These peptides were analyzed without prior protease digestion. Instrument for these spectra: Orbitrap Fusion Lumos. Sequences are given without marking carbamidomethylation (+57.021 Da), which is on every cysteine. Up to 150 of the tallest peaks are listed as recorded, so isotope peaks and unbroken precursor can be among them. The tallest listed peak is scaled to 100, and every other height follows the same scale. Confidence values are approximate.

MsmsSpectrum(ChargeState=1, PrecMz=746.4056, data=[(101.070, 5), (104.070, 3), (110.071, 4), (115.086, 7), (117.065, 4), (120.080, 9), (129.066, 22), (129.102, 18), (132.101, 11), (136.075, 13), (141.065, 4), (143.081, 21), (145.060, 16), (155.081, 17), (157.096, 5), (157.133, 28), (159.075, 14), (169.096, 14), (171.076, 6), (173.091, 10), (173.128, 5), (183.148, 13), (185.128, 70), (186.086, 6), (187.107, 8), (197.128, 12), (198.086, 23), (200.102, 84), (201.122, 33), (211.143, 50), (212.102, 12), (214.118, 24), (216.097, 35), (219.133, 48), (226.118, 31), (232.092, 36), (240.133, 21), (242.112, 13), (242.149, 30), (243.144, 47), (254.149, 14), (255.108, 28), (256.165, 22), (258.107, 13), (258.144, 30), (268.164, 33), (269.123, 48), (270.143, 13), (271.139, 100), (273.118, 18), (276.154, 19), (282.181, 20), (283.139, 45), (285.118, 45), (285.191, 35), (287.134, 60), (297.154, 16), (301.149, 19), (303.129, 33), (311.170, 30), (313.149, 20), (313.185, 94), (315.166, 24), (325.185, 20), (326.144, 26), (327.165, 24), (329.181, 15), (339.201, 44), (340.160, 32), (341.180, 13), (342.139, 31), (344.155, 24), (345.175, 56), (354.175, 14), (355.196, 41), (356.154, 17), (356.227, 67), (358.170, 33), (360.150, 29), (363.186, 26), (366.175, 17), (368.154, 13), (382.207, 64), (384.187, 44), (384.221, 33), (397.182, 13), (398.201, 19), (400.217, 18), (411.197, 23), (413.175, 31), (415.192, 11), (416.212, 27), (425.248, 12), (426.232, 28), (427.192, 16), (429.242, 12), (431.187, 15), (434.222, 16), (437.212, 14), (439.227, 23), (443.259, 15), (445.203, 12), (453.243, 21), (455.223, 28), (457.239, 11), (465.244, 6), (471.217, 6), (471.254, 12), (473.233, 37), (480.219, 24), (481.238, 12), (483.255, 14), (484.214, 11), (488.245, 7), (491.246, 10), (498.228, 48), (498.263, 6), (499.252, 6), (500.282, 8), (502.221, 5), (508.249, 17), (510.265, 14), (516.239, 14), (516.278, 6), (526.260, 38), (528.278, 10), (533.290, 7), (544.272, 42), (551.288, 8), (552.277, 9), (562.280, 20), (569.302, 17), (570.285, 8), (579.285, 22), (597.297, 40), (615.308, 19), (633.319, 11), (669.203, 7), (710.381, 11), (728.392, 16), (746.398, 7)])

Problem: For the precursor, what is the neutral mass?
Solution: 745.398 Da, obtained as 1 × (m/z − 1.00728).

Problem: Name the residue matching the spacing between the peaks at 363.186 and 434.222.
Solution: Delta = 71.036; match: alanine (A) (residue mass 71.037).

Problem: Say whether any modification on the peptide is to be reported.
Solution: The answer is no.

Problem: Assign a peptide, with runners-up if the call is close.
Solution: LAAGASGSL, probability 0.99

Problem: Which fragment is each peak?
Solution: [(271.139, "AAGA internal"), (313.185, "b4"), (200.102, "AAG internal"), (185.128, "b2"), (356.227, "a5"), (287.134, "AGAS internal"), (345.175, "y4-H2O"), (219.133, "y2"), (544.272, "y7-H2O"), (597.297, "b8-H2O"), (473.233, "y6-H2O"), (232.092, "SGS internal"), (216.097, "GAS internal"), (285.191, "a4"), (201.122, "y2-H2O"), (384.221, "b5"), (303.129, "ASGS internal"), (258.144, "y3-H2O"), (157.133, "a2"), (416.212, "y5-H2O"), (363.186, "y4"), (198.086, "GAS-H2O internal"), (256.165, "b3"), (453.243, "b6-H2O"), (562.280, "y7"), (276.154, "y3"), (615.308, "b8"), (273.118, "GASG internal"), (434.222, "y5"), (728.392, "precursor-H2O"), (443.259, "a6"), (510.265, "b7-H2O"), (471.254, "b6"), (633.319, "y8"), (132.101, "y1"), (491.246, "y6"), (528.278, "b7"), (500.282, "a7"), (746.398, "precursor")]